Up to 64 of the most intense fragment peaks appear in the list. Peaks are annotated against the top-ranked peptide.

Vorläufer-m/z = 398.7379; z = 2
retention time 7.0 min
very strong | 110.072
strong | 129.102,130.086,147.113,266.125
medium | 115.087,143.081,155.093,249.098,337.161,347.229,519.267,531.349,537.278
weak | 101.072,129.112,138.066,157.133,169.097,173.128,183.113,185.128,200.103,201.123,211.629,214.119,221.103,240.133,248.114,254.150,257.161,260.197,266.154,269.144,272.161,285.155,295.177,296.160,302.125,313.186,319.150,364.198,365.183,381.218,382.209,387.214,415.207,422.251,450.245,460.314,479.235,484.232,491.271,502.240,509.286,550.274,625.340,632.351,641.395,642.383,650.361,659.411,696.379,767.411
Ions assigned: 147.113 is y1+, 260.197 is y2+, 347.229 is y3+, 460.314 is y4+, 531.349 is y5+, 659.411 is y6+, 266.125 is b2+, 337.161 is b3+, 450.245 is b4+, 537.278 is b5+, 269.144 is b5++, 650.361 is b6+, 129.102 is y1-H2O+, 130.086 is y1-NH3+, 641.395 is y6-H2O+, 642.383 is y6-NH3+, 248.114 is b2-H2O+, 249.098 is b2-NH3+, 319.150 is b3-H2O+, 519.267 is b5-H2O+, 632.351 is b6-H2O+, 422.251 is a4+, 509.286 is a5+, 157.133 is int AI-CO, 173.128 is int IS-CO, 183.113 is int IS-H2O, 185.128 is int AI, 200.103 is int QA, 201.123 is int IS, 254.150 is int AIS-H2O, 272.161 is int AIS, 313.186 is int QAI, 101.072 is immonium Q, 110.072 is immonium H
Best hit: HQAISLK, 0.99
Mods: none
Monoisotopic mass: 795.4603 Da
Mass error: +1.2 ppm
Matched intensity: 77%
Backbone bonds with an ion: 6 of 6
Protein's organism: Chlamydomonas reinhardtii
Measured neutral mass: 795.461 Da
Order not fixed by the main ion series: none

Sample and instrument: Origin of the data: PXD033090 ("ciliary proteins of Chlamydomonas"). The sample was obtained from Chlamydomonas reinhardtii. The protease used was trypsin. Mass spectrometer Q Exactive HF, fragmentation HCD.